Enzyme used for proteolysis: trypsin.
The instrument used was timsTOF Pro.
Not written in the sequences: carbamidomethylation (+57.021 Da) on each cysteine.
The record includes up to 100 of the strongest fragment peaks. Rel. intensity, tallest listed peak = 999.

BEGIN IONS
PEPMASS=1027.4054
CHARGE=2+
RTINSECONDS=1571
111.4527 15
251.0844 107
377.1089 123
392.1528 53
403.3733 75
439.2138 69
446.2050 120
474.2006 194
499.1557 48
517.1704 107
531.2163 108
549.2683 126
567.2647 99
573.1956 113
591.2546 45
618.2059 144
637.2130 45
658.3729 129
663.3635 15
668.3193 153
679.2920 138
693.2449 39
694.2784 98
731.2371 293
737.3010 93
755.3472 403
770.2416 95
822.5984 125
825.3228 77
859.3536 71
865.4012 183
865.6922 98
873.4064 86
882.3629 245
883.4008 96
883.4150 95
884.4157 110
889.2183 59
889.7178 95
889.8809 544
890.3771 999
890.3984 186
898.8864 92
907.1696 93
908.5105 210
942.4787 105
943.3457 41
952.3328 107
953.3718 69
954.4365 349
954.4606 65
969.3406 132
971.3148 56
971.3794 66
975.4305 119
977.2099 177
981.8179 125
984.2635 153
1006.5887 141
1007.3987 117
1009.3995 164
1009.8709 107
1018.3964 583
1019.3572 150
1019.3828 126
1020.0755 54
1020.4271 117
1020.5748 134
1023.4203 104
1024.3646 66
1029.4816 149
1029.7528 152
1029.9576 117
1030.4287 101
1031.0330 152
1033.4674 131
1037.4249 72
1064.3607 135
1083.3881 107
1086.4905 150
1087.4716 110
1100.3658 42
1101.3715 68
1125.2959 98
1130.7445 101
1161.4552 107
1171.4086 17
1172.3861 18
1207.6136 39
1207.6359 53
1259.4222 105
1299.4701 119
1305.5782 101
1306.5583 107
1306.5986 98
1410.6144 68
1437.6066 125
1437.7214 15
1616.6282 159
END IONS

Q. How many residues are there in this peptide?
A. Length: 18 residues.

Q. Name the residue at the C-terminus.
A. The residue is lysine (K).

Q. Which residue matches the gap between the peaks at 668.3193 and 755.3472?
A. The peaks are 87.0279 apart, matching serine (S) with residue mass 87.0320.

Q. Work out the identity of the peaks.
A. y3+ +YEK at 439.2138, y4+ +Q at 567.2647, y5+ +T at 668.3193, y6+ +S at 755.3472, y7+ +Q at 883.4150, y8+ +A at 954.4606, y11+ +GYM at 1305.5782, y16++ at 889.8809, b5+ at 517.1704, b6+ +T at 618.2059, b9+ +MGY at 969.3406, b10+ +M at 1100.3658, b11+ +A at 1171.4086, b12+ +Q at 1299.4701, y4-H2O+ at 549.2683, y7-H2O+ at 865.4012, b5-H2O+ at 499.1557, b7-H2O+ at 731.2371, prec-H2O++ at 1018.3964, int. PGSTM at 474.2006, int. PGSTMG at 531.2163, y16++ iso1 at 890.3771

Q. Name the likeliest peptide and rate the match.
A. {"DCPGSTMGYMAQSTQYEK": "near certain, 99%"}